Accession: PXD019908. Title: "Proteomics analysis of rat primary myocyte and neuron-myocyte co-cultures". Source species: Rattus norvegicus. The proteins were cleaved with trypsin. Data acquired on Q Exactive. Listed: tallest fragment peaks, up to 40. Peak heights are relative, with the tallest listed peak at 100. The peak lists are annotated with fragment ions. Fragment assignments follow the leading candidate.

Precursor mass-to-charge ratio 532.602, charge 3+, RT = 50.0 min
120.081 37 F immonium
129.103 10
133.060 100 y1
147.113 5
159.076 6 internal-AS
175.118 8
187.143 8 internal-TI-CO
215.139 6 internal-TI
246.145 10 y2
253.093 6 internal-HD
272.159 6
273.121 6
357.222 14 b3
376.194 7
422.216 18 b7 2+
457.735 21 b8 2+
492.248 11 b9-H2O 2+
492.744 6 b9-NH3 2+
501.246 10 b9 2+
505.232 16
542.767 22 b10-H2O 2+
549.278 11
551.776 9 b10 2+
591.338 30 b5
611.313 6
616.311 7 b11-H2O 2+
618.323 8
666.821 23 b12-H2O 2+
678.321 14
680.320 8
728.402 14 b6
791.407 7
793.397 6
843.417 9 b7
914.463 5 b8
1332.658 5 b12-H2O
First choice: SLRPHHDASTFTIN - 99%
PTMs: none; Elemental formula: C69H106N22O22; Share of listed intensity explained: 76%; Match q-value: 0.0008; Protein: Procollagen-lysine,2-oxoglutarate 5-dioxygenase 2 (Plod2, Q811A3); Protein positions: 662-675; Observed mass: 1594.784 Da; Cleavage: one end was not made by the enzyme; Stretches of unproven order: S1-R3, P4-H5, F11-T12